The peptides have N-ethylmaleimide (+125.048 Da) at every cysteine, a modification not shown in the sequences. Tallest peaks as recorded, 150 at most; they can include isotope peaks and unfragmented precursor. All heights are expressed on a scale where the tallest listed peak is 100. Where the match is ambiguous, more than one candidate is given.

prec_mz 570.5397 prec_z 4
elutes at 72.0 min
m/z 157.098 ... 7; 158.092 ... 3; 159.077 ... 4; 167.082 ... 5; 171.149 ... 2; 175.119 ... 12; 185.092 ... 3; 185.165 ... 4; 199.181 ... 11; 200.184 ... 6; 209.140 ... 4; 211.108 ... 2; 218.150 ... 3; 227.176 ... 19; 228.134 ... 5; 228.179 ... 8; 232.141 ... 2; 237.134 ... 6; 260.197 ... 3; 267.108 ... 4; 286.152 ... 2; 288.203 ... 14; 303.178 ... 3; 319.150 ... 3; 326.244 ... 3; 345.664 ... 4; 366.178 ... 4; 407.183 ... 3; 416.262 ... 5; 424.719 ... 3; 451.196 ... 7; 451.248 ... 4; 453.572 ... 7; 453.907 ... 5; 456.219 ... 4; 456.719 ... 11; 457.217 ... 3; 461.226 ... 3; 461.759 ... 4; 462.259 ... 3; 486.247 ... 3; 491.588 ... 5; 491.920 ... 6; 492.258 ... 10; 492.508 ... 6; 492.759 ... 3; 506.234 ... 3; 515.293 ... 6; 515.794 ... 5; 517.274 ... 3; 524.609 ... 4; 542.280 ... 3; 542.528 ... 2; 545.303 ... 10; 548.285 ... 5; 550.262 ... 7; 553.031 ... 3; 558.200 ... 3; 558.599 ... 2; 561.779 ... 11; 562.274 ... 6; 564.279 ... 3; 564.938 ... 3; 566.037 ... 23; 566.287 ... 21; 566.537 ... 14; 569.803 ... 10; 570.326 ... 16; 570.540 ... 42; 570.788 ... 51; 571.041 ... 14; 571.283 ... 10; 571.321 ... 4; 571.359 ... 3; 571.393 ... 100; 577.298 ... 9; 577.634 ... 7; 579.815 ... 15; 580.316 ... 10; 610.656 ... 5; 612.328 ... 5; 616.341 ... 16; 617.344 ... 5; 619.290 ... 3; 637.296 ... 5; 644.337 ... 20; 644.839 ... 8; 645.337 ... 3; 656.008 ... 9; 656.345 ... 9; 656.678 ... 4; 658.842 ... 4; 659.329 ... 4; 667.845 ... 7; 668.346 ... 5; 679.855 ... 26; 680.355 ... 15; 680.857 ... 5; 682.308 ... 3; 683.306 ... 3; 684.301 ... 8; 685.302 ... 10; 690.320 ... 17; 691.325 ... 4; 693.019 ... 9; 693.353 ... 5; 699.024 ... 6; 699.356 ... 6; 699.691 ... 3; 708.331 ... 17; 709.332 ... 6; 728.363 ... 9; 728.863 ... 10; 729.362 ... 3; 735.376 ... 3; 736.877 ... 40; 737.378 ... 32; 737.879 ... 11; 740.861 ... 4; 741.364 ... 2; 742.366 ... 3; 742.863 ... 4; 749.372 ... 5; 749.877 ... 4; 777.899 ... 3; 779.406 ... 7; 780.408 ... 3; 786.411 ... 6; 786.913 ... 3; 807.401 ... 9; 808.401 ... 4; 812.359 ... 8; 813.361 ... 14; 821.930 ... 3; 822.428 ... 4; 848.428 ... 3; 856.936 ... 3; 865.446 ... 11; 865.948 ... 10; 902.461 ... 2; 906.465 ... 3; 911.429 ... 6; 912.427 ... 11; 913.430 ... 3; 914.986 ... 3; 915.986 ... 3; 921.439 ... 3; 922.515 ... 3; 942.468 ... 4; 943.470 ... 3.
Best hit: (ac)-AAEHVSAVNAEEKQRAEELR
Confidence: weak
Peak annotations: a2 157.098, y1-NH3 158.092, internal SA 159.077, b2-H2O 167.082, y1 175.119, b2 185.092, internal HV-CO 209.140, internal HV 237.134, internal EH 267.108, y2 288.203, b6^2+ 319.150, b7-H2O^2+ 345.664, internal EHV 366.178, b4 451.196, y7^2+ 451.248, y11^3+ 453.572, y11^3+ M+1 453.907, b9^2+ 461.226, y12^3+ 491.588, y12^3+ M+1 491.920, y17^4+ 492.258, y17^4+ M+1 492.508, y17^4+ M+2 492.759, y8^2+ 515.293, y8^2+ M+1 515.794, y13^3+ 524.609, y19^4+ 542.280, y19^4+ M+1 542.528, y14^3+ 548.285, b5 550.262, p-H2O^4+ 566.037, p-NH3^4+ 566.287, p-NH3^4+ M+1 566.537, p^4+ 570.540, p^4+ M+1 570.788, p^4+ M+2 571.041, y15^3+ 577.298, y15^3+ M+1 577.634, y9^2+ 579.815, y9^2+ M+1 580.316, b6-H2O 619.290, b6 637.296, y10^2+ 644.337, y10^2+ M+1 644.839, y10^2+ M+2 645.337, y17^3+ 656.008, y17^3+ M+1 656.345, y17^3+ M+2 656.678, y11^2+ 679.855, y11^2+ M+1 680.355, y11^2+ M+2 680.857, b7-H2O 690.320, b7-H2O M+1 691.325, y18^3+ 699.024, y18^3+ M+1 699.356, y18^3+ M+2 699.691, b7 708.331, b7 M+1 709.332, y12-NH3^2+ 728.363, y12-NH3^2+ M+1 728.863, y12-NH3^2+ M+2 729.362, y12^2+ 736.877, y12^2+ M+1 737.378, y12^2+ M+2 737.879, y13-NH3^2+ 777.899, a8 779.406, a8 M+1 780.408, y13^2+ 786.411, y13^2+ M+1 786.913, b8 807.401, b8 M+1 808.401, y14^2+ 821.930, y14^2+ M+1 822.428, y15-NH3^2+ 856.936, y15^2+ 865.446, y15^2+ M+1 865.948, y16-NH3^2+ 906.465, y16^2+ 914.986, b9 921.439

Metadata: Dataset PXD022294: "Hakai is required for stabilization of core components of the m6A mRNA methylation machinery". Origin (species): Drosophila melanogaster. Recorded for this sample: strain: S2R+; material: cells; genotype: control knockdown (lacZ dsRNA). Protease used: trypsin. The instrument was Q Exactive Plus, and the fragmentation method was HCD.